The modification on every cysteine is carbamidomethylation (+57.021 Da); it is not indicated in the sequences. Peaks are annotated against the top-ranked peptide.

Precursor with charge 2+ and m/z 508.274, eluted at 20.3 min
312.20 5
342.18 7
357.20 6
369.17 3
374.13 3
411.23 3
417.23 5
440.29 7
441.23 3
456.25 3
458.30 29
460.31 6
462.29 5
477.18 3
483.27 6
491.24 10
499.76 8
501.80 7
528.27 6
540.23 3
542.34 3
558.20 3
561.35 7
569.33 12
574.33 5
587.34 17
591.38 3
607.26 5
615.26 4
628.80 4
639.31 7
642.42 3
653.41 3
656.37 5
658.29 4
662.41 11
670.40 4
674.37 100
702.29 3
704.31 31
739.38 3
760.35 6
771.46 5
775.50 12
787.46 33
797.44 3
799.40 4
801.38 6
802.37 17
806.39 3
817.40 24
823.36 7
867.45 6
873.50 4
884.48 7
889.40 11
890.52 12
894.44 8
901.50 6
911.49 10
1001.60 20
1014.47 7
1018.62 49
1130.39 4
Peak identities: [(458.30, "y4"), (587.34, "y5"), (674.37, "y6"), (787.46, "y7"), (901.50, "y8"), (342.18, "b3"), (440.29, "y4-H2O"), (569.33, "y5-H2O"), (656.37, "y6-H2O"), (884.48, "y8-NH3"), (499.76, "precursor-NH3++"), (441.23, "int(EPTL)")]
Suggested sequence: NNISEPTLK [99%]
Modified residues: none
Backbone bonds with an ion: 5 of 8
Protein: UDP-N-acetylenolpyruvoylglucosamine reductase (murB, A5FNG4)
Residues: 204-212
Organism: Flavobacterium johnsoniae

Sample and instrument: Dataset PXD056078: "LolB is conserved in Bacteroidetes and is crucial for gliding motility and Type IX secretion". The specimen is from Flavobacterium johnsoniae. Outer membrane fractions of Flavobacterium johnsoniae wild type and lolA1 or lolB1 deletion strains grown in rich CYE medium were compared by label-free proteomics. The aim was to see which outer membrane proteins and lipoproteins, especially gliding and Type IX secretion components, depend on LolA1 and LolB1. Proteins were proteolysed with trypsin. The measurements were made on timsTOF Pro.